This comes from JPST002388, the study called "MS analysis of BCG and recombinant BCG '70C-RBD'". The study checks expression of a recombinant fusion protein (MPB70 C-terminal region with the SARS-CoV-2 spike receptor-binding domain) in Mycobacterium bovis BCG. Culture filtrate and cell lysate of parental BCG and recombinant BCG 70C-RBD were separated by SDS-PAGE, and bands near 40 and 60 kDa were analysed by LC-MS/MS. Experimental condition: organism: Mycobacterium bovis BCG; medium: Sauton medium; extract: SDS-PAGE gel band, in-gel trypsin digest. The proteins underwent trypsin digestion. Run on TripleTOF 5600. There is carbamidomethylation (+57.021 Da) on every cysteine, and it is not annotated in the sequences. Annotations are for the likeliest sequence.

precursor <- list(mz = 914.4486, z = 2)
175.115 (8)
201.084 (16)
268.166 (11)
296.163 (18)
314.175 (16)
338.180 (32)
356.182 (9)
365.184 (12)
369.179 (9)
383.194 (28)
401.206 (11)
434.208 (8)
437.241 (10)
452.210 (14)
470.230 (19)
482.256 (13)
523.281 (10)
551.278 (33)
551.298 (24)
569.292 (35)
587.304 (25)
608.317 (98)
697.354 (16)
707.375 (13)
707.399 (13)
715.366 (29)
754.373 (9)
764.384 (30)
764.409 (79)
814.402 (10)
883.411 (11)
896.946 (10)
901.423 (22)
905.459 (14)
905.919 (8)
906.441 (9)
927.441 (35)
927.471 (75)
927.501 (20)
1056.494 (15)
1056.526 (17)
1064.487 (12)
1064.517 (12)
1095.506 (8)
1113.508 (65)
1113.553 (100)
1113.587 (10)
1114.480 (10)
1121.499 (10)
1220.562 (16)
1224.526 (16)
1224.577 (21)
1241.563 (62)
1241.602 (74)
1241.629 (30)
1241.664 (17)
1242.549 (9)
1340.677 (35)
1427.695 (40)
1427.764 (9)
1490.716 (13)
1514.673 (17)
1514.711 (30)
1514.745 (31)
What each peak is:
b2: 201.084
b3-H2O: 296.163
b3: 314.175
y2: 338.180
b4-H2O: 383.194
b4: 401.206
internal-GNVY: 434.208
b5-H2O: 470.230
y4: 551.298
b6-H2O: 569.292
b6: 587.304
y5: 608.317
b7-H2O: 697.354
y6: 707.375
b7: 715.366
b8-H2O: 754.373
y7: 764.409
y15++: 814.402
b9-H2O: 883.411
b9: 901.423
parent-H2O++: 905.459
parent-NH3++: 905.919
y8: 927.471
y9: 1056.526
b10: 1064.487
y10-H2O: 1095.506
y10: 1113.553
b11: 1121.499
b12: 1220.562
y11-NH3: 1224.577
y11: 1241.602
y12: 1340.677
y13: 1427.695
b15: 1490.716
y14: 1514.711
ID: EALSSVQGEYGVGNVYR
Conf.: 99%
Modifications: none; Elemental formula: C79H122N22O28; Calculated monoisotopic mass: 1826.8799 Da; Matched intensity: 64%; Backbone bonds with an ion: 13 of 16; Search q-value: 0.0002; Neutral mass: 1826.883 Da; Residues whose order the peaks leave open: E1-A2, N14-V15, Y16-R17